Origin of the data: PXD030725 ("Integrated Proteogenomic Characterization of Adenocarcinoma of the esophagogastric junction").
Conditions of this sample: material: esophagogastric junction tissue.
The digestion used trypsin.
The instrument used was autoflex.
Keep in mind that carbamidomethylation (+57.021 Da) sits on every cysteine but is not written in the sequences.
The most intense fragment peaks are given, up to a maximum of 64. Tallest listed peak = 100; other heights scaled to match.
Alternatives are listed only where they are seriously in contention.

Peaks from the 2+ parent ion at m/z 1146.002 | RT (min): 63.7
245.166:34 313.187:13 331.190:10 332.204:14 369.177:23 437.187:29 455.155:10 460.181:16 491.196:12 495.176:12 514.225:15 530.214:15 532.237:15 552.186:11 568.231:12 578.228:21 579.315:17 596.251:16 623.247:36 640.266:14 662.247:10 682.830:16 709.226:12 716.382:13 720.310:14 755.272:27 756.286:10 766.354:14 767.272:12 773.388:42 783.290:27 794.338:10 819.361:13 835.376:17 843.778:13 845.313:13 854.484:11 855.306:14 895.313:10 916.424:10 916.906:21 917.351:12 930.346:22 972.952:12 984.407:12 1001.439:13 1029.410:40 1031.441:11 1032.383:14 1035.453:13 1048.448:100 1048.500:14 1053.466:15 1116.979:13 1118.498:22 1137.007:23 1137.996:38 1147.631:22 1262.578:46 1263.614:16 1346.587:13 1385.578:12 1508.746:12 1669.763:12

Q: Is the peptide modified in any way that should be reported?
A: The answer is no.

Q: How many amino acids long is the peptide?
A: 19 residues.

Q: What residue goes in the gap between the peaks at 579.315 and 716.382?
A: It works out to 137.067, which fits histidine (H) (residue mass 137.059).

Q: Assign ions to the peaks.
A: 579.315 = y(5); 716.382 = y(6); 773.388 = y(7); 1048.448 = y(9); 1262.578 = y(11); 1508.746 = y(13); 916.424 = y(15) 2+; 972.952 = y(16) 2+; 460.181 = b(4); 623.247 = b(5); 783.290 = b(6); 930.346 = b(7); 1029.410 = b(8); 313.187 = y(3)-H2O; 1031.441 = y(9)-NH3; 1385.578 = b(11)-H2O; 1137.007 = prec-H2O 2+; 437.187 = int. CLY

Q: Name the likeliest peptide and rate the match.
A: GECLYCFVTLCDGHTFSPK
Confidence: 99%

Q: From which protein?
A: Acetyl-coenzyme A synthetase, cytoplasmic (ACSS2, Q9NR19), residues 608 to 626.

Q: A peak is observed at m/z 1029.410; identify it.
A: It is b(8) at m/z 1029.410: the first 8 residues (GECLYCFV), charge 1+.